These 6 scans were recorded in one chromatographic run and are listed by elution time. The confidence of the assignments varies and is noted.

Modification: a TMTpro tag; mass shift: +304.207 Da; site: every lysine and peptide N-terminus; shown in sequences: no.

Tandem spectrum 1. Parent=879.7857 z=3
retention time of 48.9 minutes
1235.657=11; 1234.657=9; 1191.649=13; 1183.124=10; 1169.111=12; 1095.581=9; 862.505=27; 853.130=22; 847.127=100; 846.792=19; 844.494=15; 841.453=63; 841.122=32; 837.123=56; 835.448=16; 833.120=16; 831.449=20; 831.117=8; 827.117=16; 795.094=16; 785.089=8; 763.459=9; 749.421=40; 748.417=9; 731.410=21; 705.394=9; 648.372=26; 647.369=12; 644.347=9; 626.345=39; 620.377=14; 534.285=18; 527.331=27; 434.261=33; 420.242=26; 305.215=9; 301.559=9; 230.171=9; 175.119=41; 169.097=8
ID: ESS(ph)REALVEPASESPRPALAR as its M+1 isotope [0.30] or ES(ph)SREALVEPASESPRPALAR as its M+1 isotope [0.30]
Peak labels, assuming the first: 847.127: prec-H3PO4(3+) 13C, 175.119: y(1), 626.345: y(12)(2+), 434.261: b(1), 527.331: y(5), 846.792: prec-H3PO4(3+), 1235.657: y(12)-NH3 13C, 763.459: y(7)-NH3, 1234.657: y(12)-NH3, 644.347: b(9)-H3PO4(2+), 305.215: intact tag

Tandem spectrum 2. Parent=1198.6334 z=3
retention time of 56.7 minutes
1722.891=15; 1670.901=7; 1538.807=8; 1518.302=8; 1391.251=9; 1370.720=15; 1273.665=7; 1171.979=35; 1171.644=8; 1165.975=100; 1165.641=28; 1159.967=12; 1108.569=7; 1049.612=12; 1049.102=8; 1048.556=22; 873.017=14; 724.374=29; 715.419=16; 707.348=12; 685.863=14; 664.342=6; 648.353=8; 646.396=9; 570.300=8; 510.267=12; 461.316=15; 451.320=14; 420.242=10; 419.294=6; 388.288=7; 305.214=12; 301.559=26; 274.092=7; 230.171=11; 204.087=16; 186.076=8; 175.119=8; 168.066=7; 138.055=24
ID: RANS(ph)VQAARPAPAPVPSPAPPQPVQPGPPGGSR as its M+1 isotope [0.75] or RANSVQAARPAPAPVPS(ph)PAPPQPVQPGPPGGSR as its M+1 isotope [0.10] or RANS(ph)VQ(deam)AARPAPAPVPSPAPPQPVQPGPPGGSR [0.05]
Peak labels, assuming the first: 1165.975: prec-H3PO4(3+) 13C, 724.374: y(8), 1165.641: prec-H3PO4(3+), 1048.556: y(11), 715.419: b(4)-H3PO4, 461.316: b(1), 1722.891: y(18), 1370.720: y(14), 685.863: y(14)(2+), 305.214: intact tag, 707.348: y(8)-NH3, 646.396: b(3), 1538.807: y(16), 570.300: y(6), 175.119: y(1), 1273.665: y(13)

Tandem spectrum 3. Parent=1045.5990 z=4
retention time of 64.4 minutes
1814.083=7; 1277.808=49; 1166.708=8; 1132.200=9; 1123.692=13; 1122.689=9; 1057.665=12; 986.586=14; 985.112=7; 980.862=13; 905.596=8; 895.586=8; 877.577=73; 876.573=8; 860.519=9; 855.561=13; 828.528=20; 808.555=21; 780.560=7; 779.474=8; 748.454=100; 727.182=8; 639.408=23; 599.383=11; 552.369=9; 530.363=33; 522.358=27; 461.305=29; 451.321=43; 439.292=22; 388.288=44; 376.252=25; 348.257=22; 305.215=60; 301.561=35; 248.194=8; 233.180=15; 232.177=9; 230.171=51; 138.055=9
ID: AKS(ph)PM(ox)PKS(ph)PVEEVKPKPEAK as its M+1 isotope [0.99]
Monoisotopic mass: 4177.3630 Da | Explained intensity: 62% | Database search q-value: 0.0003
Peak labels: 748.454: y(4), 877.577: b(3)-H3PO4, 305.215: intact tag, 1277.808: y(6), 451.321: y(1), 530.363: PK internal, 522.358: y(2), 376.252: b(1), 639.408: y(6)(2+), 348.257: a(1), 439.292: b(3)-H3PO4(2+), 808.555: b(2), 986.586: PVEEVK internal, 855.561: y(7)(2+), 1123.692: y(12)-NH3(2+), 1132.200: y(12)(2+), 1166.708: y(13)-H3PO4(2+), 780.560: a(2)

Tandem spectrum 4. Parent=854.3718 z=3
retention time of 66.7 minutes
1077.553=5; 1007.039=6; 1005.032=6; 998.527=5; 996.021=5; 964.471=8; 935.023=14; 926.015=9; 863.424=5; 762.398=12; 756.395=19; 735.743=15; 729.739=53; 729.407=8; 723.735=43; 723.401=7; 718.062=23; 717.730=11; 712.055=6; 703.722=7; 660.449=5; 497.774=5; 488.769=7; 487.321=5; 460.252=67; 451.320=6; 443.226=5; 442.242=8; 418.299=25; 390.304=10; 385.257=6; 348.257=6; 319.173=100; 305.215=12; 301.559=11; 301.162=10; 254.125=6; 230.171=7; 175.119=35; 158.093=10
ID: RSSSY(ph)HVS(ph)M(ox)DLLEDPTSR as its M+1 isotope [0.15] or RS(ph)SSY(ph)HVSM(ox)DLLEDPTSR as its M+1 isotope [0.05] or RSSS(ph)Y(ph)HVSM(ox)DLLEDPTSR as its M+1 isotope [0.05] or RSS(ph)SY(ph)HVSM(ox)DLLEDPTSR as its M+1 isotope [0.05]
Peak labels, assuming the first: 460.252: y(4), 175.119: y(1), 305.215: intact tag, 158.093: y(1)-NH3, 442.242: y(4)-H2O, 443.226: y(4)-NH3

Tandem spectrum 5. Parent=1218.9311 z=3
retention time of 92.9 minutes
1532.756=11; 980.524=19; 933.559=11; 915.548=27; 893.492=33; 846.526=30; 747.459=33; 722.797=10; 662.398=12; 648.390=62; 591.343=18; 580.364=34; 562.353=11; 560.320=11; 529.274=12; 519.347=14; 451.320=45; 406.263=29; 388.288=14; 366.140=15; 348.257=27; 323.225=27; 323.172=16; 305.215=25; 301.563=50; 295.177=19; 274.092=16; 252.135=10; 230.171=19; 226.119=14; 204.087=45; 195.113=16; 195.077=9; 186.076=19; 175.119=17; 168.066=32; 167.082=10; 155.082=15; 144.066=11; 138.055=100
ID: TLEVVSPSQSVTGSAGHT(ph)PYYQ(deam)SPTDEK [0.70] or TLEVVSPSQSVTGSAGHT(ph)PYYQSPTDEK as its M+1 isotope [0.05]
Peak labels, assuming the first: 648.390: b(3), 451.320: y(1), 580.364: y(2), 747.459: b(4), 893.492: y(5), 846.526: b(5), 406.263: b(1), 915.548: b(6)-H2O, 305.215: intact tag, 980.524: y(6), 519.347: b(2), 562.353: y(2)-H2O, 1532.756: y(10), 933.559: b(6)

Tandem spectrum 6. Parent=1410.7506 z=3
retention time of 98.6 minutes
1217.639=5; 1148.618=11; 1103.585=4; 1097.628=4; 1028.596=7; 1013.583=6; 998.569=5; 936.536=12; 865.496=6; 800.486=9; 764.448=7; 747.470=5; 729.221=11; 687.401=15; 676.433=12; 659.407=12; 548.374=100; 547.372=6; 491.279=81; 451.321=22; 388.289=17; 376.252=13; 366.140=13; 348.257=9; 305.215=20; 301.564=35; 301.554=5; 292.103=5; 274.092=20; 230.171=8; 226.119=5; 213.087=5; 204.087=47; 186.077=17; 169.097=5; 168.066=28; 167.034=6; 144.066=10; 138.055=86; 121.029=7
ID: ADPVLLN(deam)NHS(ph)NLKPAPTVPAAPSSPDATSEPK as its M+1 isotope [0.75] or ADPVLLNNHSNLKPAPTVPAAPSS(ph)PDATSEPK as its M+2 isotope [0.05]
Peak labels, assuming the first: 548.374: y(2), 491.279: b(2), 451.321: y(1), 305.215: intact tag, 687.401: b(4), 376.252: b(1), 659.407: y(3)-H2O, 936.536: y(6), 1148.618: y(8), 800.486: b(5), 348.257: a(1), 764.448: y(4), 1028.596: b(7), 865.496: y(5), 169.097: PA internal, 1217.639: y(9)-H2O, 213.087: DP internal

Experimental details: The sample analysed here came from Mus musculus. Digestion protease: trypsin. Fragmentation by HCD; spectra measured on Q Exactive HF.